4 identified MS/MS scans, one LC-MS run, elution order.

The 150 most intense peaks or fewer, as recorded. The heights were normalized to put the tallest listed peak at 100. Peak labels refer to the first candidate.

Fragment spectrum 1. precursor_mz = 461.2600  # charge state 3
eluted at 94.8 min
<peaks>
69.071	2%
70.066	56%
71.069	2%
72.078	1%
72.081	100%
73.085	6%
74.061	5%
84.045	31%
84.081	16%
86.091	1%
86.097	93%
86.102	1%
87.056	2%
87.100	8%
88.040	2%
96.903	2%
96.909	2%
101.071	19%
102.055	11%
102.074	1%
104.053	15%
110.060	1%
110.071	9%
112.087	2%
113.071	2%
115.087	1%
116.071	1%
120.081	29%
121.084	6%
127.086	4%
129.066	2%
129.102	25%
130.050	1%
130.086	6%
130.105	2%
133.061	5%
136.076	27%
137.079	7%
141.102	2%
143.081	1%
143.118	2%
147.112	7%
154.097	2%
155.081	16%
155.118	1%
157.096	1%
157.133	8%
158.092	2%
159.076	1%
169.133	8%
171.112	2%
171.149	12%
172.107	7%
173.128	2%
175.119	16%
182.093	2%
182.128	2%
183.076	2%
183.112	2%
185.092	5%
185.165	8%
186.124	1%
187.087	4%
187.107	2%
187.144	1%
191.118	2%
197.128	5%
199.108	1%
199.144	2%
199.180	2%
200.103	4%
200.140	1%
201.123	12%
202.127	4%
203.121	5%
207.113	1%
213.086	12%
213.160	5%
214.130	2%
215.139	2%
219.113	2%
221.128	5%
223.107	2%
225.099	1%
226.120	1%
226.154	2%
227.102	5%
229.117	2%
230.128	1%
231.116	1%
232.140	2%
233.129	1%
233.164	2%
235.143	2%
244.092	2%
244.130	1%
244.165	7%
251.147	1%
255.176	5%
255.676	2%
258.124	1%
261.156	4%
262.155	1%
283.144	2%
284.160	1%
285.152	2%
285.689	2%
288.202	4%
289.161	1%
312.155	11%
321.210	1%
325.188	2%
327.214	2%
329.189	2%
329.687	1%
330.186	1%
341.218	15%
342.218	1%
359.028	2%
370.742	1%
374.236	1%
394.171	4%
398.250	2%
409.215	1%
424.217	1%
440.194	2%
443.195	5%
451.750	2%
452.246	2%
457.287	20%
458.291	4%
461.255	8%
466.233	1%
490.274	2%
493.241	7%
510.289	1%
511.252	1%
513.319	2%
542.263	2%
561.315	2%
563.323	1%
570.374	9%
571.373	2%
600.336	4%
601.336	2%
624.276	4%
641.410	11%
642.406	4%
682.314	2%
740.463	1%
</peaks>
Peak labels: {"72.081": "imm(V)", "86.097": "imm(L/I)", "70.066": "imm(P)", "84.045": "imm(Q-NH3)", "129.102": "y1-H2O", "457.287": "y4", "101.071": "a1", "84.081": "imm(K-NH3)", "104.053": "imm(M)", "341.218": "int. VAIG", "213.086": "int. PD", "641.410": "y6", "312.155": "int. PDV", "570.374": "y5", "461.255": "precursor³⁺", "87.100": "imm(L/I) iso1", "244.165": "y2", "172.107": "a2", "147.112": "y1", "493.241": "b5-H2O", "73.085": "imm(V) iso1", "130.086": "y1-NH3", "443.195": "int. PDVM", "203.121": "int. VM-CO", "74.061": "y1²⁺", "185.092": "int. PD-CO", "458.291": "y4 iso1", "200.103": "b2", "394.171": "b4-H2O", "624.276": "b6-H2O", "88.040": "imm(D)", "182.093": "b2-H2O", "542.263": "int. PDVMV", "171.112": "int. VA", "71.069": "imm(P) iso1", "112.087": "imm(R-NH3)", "327.214": "int. IGR", "571.373": "y5 iso1", "398.250": "int. AIGR", "183.076": "b2-NH3", "143.118": "int. VA-CO", "130.105": "y1-H2O iso1", "226.154": "y2-H2O", "285.689": "y5²⁺", "214.130": "int. GR", "330.186": "int. VMV", "231.116": "int. VM", "321.210": "y6²⁺", "102.074": "a1 iso1", "342.218": "int. VAIG iso1", "511.252": "b5", "370.742": "y7²⁺"}
Assignment: QAPDVMVAIGRPK
Chance of being right: 0.99

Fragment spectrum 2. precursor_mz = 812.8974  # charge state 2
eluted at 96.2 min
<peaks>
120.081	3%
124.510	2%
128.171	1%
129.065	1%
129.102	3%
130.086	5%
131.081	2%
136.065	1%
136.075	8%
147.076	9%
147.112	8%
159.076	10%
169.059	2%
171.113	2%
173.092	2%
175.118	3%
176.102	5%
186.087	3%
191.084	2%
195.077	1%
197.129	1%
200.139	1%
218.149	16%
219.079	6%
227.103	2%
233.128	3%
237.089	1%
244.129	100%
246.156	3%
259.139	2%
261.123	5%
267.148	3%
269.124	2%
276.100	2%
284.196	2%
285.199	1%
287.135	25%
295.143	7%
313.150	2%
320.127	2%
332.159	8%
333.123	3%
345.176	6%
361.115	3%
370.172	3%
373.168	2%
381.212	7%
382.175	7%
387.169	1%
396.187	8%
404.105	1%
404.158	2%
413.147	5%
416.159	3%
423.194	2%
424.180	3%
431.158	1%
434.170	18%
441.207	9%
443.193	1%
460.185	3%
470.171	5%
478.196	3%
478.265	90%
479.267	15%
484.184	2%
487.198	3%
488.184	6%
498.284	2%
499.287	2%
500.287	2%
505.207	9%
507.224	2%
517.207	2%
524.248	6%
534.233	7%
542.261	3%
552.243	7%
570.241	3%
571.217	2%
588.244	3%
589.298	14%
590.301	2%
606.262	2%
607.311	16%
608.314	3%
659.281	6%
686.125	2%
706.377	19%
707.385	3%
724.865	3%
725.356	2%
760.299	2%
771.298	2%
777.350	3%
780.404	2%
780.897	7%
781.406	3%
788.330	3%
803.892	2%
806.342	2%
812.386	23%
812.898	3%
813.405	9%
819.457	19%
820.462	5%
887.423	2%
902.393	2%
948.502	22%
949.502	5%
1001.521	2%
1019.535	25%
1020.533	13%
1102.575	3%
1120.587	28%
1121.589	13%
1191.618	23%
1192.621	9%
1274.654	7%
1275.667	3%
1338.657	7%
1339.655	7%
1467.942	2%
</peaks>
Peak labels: {"244.129": "int. ATA", "478.265": "y4", "1120.587": "y10", "1019.535": "y9", "287.135": "b3", "1191.618": "y11", "948.502": "y8", "706.377": "y6", "819.457": "y7", "434.170": "b4", "218.149": "y2", "607.311": "y5", "479.267": "y4 iso1", "589.298": "y5-H2O", "1121.589": "y10 iso1", "1020.533": "y9 iso1", "159.076": "b2", "1192.621": "y11 iso1", "505.207": "b5", "441.207": "b5-CH4SO", "332.159": "int. PYA", "147.112": "y1", "136.075": "imm(Y)", "1338.657": "y12", "1339.655": "y12 iso1", "780.897": "precursor-CH4SO²⁺", "381.212": "y3", "1274.654": "y12-CH4SO", "219.079": "int. M[Oxidation]A", "659.281": "b7-H2O", "488.184": "b5-NH3", "130.086": "y1-NH3", "949.502": "y8 iso1", "820.462": "y7 iso1", "261.123": "int. PY", "233.128": "int. PY-CO", "812.898": "precursor²⁺", "487.198": "b5-H2O", "707.385": "y6 iso1", "186.087": "int. GQ", "588.244": "b6-H2O", "333.123": "int. GQM[Oxidation]", "608.314": "y5 iso1", "416.159": "b4-H2O", "1275.667": "y12-CH4SO iso1", "1102.575": "y10-H2O", "129.102": "y1-H2O", "370.172": "b4-CH4SO", "788.330": "b8-H2O", "590.301": "y5-H2O iso1", "276.100": "int. QM[Oxidation]", "227.103": "int. EP", "404.158": "int. GQM[Oxidation]A", "269.124": "b3-H2O", "806.342": "b8", "320.127": "int. M[Oxidation]AT", "725.356": "y13-NH3²⁺", "173.092": "int. AT", "131.081": "a2", "1001.521": "y9-H2O", "902.393": "b9-NH3", "259.139": "a3", "803.892": "precursor-H2O²⁺", "373.168": "int. ATAE", "191.084": "int. M[Oxidation]A-CO", "200.139": "y2-H2O"}
Assignment: TGQM[Oxidation]ATAEIVEPYAK
Chance of being right: 0.99

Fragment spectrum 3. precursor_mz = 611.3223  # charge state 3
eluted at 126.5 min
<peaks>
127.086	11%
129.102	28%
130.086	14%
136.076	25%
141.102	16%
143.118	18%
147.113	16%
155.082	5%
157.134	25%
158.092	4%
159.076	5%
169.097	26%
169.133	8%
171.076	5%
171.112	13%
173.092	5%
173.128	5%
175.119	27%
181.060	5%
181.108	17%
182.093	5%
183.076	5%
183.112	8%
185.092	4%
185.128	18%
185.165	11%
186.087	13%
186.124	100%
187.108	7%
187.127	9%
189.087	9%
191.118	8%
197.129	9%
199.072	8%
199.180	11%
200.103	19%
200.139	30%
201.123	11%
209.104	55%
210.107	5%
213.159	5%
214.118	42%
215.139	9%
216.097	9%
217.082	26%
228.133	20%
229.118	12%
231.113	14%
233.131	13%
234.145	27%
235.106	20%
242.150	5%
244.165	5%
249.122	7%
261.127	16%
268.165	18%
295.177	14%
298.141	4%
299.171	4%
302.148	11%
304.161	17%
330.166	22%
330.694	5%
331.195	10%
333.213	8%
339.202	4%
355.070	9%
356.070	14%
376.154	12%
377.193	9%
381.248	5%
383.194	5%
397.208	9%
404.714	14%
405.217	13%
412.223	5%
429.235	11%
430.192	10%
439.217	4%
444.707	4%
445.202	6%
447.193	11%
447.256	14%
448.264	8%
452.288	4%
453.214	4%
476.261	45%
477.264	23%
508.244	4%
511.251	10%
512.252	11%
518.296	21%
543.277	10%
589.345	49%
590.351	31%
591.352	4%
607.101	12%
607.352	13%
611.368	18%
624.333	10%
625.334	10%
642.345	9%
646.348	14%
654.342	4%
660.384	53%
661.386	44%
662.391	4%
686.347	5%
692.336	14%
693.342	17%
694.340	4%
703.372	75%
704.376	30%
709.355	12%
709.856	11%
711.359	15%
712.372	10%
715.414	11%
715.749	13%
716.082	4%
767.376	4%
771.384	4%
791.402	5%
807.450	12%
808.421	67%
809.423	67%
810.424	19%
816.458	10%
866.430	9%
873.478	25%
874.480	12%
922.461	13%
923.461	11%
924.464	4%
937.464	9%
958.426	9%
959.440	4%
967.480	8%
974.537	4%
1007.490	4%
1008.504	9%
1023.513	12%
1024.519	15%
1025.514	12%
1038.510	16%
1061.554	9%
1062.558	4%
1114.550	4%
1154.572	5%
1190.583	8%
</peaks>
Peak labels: {"186.124": "a2", "703.372": "y7", "214.118": "b2", "704.376": "y7 iso1", "129.102": "y1-H2O", "234.145": "y2", "873.478": "y9", "330.166": "int. SEI", "518.296": "y5", "228.133": "int. GLG", "147.113": "y1", "130.086": "y1-NH3", "447.256": "y4", "646.348": "y6", "874.480": "y9 iso1", "429.235": "int. VSEI", "430.192": "b4", "543.277": "b5", "624.333": "b6-H2O", "816.458": "y8", "1061.554": "y11", "187.127": "a2 iso1", "642.345": "b6", "333.213": "y3", "686.347": "y7-NH3", "1062.558": "y11 iso1", "299.171": "int. LGQ", "771.384": "b7"}
Assignment: NVSEIVESTGLGQANVSK
Chance of being right: 0.90
Looks chimeric with: HAPAVLAFTNPSLNSYK/3 at m/z 610.66, with b2 209.104, b4 377.193, y3 397.208, b5 476.261, y4 511.251, b6 589.345, b7 660.384, b8 807.450, y7 808.421, y8 922.461, y9 1023.513

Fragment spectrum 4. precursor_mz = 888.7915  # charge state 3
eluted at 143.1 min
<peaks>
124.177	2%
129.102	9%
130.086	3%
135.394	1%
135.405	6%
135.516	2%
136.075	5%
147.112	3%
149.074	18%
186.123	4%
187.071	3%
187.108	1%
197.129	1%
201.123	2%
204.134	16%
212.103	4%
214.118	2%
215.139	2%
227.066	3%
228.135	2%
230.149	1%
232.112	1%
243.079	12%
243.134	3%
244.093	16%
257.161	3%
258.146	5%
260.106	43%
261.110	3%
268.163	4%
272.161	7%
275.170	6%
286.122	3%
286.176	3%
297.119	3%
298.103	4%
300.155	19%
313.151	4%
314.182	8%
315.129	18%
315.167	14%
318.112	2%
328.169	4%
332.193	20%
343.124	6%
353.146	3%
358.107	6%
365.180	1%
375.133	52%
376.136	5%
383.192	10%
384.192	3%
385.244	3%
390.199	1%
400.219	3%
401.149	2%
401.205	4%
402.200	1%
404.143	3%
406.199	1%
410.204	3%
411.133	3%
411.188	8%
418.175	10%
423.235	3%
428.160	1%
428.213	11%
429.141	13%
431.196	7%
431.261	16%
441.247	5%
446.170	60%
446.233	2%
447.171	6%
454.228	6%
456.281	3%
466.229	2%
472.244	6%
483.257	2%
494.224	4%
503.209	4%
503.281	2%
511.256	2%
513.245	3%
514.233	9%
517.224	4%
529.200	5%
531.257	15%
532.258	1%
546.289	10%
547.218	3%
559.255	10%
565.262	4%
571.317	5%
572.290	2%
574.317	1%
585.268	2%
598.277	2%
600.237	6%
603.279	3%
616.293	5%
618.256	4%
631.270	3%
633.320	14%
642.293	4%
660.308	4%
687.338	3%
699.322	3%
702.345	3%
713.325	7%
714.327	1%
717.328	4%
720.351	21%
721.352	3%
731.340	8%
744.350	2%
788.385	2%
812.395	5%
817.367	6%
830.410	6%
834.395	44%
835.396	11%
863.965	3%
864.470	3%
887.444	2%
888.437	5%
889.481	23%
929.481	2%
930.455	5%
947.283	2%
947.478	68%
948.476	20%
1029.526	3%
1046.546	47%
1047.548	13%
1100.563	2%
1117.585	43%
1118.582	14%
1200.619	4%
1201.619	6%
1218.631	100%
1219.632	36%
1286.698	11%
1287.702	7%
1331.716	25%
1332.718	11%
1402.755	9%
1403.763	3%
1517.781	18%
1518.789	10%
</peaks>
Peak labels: {"315.167": "b4", "1286.698": "y12", "129.102": "y1-H2O", "314.182": "y6-H2O²⁺", "1287.702": "y12 iso1", "275.170": "y2", "258.146": "y2-NH3", "136.075": "imm(Y)", "565.262": "b6", "186.123": "a3", "863.965": "y16²⁺", "864.470": "y16²⁺ iso1", "147.112": "y1", "130.086": "y1-NH3", "257.161": "y2-H2O", "503.281": "y4", "214.118": "b3", "929.481": "y17²⁺", "390.199": "y3", "402.200": "b5", "574.317": "y5"}
Assignment: GGVTSYLEMPNTKPLTTTQAALDQK
Chance of being right: 0.90
Looks chimeric with: MQDAITAVINSSDVQGK/2 at m/z 888.94, with y2 204.134, b2 260.106, y3 332.193, b3 375.133, y4 431.261, b4 446.170, y5 546.289, b5 559.255, y6 633.320, y7 720.351, b7 731.340, b8 830.410, y8 834.395, y9 947.478, y10 1046.546, y11 1117.585, y12 1218.631, y13 1331.716, y14 1402.755, y15 1517.781

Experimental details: Recorded for this sample: organism: cyanobacterial consortium (Candidatus Phormidium alkaliphilum with heterotrophic bacteria); material: cell pellet; treatment: 13C-bicarbonate (2% 13C); setting: stirred photobioreactor, 16:8 h light:dark. Protease used: trypsin. Instrument used: Q Exactive. Fragmentation used: HCD.